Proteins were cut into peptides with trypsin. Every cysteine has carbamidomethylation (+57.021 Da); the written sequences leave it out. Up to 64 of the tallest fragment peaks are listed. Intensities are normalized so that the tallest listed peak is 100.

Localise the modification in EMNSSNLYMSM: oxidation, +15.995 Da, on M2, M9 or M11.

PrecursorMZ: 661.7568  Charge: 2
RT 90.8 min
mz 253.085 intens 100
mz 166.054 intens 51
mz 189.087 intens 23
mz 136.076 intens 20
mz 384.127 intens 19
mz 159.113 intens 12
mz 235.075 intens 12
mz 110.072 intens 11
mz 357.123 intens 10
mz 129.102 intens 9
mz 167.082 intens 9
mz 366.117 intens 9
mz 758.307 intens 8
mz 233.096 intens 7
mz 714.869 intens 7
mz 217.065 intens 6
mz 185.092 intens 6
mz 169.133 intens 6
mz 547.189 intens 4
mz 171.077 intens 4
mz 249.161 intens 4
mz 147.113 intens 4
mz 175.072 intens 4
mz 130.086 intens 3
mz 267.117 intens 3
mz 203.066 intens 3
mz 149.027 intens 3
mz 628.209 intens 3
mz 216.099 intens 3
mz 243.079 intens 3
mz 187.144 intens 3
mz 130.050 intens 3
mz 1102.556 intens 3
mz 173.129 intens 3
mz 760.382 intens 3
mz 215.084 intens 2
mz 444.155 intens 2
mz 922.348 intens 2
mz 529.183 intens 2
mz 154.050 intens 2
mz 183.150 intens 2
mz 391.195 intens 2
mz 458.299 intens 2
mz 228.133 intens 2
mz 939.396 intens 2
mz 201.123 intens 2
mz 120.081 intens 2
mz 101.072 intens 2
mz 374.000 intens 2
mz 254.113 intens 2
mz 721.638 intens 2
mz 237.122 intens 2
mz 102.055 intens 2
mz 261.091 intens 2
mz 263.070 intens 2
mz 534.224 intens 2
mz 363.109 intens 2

The site is M11, and the peptide is written EMNSSNLYMSM[+15.9949]. Compatible with y1 at 166.054 and y2 at 253.085: M11. Not compatible: M9. The site that agrees with y1 at 166.054, y2 at 253.085 and y3 at 384.127 is M11 and not M2.

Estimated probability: 99%
Annotated peaks: y2 = 253.085, y1 = 166.054, y2-CH4SO = 189.087, immonium Y = 136.076, y3 = 384.127, y2-H2O = 235.075, b3-H2O = 357.123, y3-H2O = 366.117, a2 = 233.096, y4 = 547.189, internal-SS = 175.072, b2-H2O = 243.079, b4-H2O = 444.155, y4-H2O = 529.183, internal-NL = 228.133, b8 = 939.396, a1 = 102.055, b2 = 261.091